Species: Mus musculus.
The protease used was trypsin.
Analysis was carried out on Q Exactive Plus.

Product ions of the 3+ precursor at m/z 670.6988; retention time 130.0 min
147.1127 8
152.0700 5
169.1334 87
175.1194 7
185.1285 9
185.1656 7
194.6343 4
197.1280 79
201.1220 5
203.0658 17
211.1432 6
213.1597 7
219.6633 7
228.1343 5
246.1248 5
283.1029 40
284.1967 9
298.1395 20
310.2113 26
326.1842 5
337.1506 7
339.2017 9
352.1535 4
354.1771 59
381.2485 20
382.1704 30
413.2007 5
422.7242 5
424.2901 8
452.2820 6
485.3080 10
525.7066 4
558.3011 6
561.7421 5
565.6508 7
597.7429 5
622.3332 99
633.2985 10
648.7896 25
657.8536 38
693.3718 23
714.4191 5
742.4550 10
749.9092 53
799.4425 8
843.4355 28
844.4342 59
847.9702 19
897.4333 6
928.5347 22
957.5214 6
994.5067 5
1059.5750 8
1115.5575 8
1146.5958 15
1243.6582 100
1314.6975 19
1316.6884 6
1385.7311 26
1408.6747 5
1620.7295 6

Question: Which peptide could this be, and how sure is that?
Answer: DSLPVIAAPSMWTRPQIK
Estimated probability: 0.99

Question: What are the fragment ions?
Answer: 147.1127 y1, 169.1334 internal PV-CO, 185.1285 internal IA, 185.1656 internal VI-CO, 197.1280 internal PV, 201.1220 internal SL, 203.0658 b2, 211.1432 internal LP, 213.1597 internal VI, 284.1967 internal VIA, 298.1395 b3-H2O, 310.2113 internal LPV, 339.2017 internal PQI, 381.2485 internal PVIA, 413.2007 b4, 485.3080 y4, 565.6508 y15(3+), 622.3332 y10(2+), 657.8536 y11(2+), 693.3718 y12(2+), 742.4550 y6, 749.9092 y13(2+), 799.4425 y14(2+), 847.9702 y15(2+), 928.5347 y7, 1059.5750 y8, 1146.5958 y9, 1243.6582 y10, 1314.6975 y11, 1385.7311 y12